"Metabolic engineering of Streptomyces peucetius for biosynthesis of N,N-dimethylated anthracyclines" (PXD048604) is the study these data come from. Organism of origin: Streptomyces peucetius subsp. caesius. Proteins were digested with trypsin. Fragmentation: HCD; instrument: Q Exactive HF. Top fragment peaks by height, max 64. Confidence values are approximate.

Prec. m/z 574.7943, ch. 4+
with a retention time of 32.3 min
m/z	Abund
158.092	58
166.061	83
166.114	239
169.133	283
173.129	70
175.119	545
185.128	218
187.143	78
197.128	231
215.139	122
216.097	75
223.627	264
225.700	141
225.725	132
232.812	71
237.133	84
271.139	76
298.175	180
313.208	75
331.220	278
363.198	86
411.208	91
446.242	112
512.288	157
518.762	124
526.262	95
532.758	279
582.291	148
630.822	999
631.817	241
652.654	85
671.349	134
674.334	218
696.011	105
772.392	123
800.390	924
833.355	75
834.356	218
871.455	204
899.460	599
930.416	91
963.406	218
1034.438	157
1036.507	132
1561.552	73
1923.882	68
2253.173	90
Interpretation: (+57.02)-LRESGAEVHPVTLTGMDDRR
Certainty: about even
Marked peaks: 175.119 [y1], 331.220 [y2], 166.114 [y2++], 446.242 [y3], 223.627 [y3++], 532.758 [y9++], 582.291 [y10++], 630.822 [y11++], 671.349 [b6], 800.390 [b7], 899.460 [b8], 1036.507 [b9], 518.762 [b9++], 158.092 [y1-NH3], 313.208 [y2-H2O], 833.355 [y7-NH3], 526.262 [b4-NH3], 772.392 [a7], 169.133 [int(PV-CO)], 187.143 [int(TL-CO)], 197.128 [int(PV)], 215.139 [int(TL)], 216.097 [int(SGA)], 237.133 [int(VH)], 298.175 [int(PVT)]